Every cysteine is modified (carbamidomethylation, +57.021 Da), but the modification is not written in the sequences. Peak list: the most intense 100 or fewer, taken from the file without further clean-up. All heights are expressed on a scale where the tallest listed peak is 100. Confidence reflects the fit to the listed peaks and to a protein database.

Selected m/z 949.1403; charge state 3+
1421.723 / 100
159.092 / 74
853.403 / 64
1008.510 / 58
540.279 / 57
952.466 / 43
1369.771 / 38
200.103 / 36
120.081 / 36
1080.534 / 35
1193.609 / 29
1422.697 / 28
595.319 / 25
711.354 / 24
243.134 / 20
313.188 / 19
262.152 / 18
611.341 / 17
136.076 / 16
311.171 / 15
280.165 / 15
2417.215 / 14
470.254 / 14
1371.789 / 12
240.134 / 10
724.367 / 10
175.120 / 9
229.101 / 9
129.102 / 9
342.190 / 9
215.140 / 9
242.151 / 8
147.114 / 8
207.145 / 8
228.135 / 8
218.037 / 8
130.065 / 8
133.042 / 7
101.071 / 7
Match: LEAPTVTPVTDNWPMLQVEESVFSR
Estimated confidence: 90%
Modifications: none | Theoretical neutral mass: 2844.4004 Da | Intensity explained: 60% | Bonds covered: 11 of 24 | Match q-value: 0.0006 | Protein: Coatomer subunit alpha (Tb04.5D20.570, Q57UT0) | Organism: Trypanosoma brucei | Neutral mass: 2844.399 Da
Annotated peaks: 101.071 immonium Q; 120.081 immonium F; 159.092 immonium W; 175.120 y1; 215.140 a2; 228.135 int(QV); 229.101 int(PM); 242.151 int(LQ); 243.134 b2; 262.152 y2; 595.319 y5; 611.341 b6; 711.354 y12^2; 724.367 y6; 853.403 y7; 952.466 y8; 1080.534 y9; 1193.609 y10; 1421.723 y12; 2417.215 y21-18

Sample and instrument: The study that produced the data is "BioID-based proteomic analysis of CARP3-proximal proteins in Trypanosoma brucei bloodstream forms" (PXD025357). The sample was prepared from Trypanosoma brucei. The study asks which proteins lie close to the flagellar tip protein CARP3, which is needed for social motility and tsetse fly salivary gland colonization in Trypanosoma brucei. Sample conditions: material: cells; time: bloodstream form. The protein sample was treated with trypsin for digestion. Measurements were performed with Q Exactive as the instrument. Where isotope peaks gave a fragment's charge, it was converted to its singly charged m/z.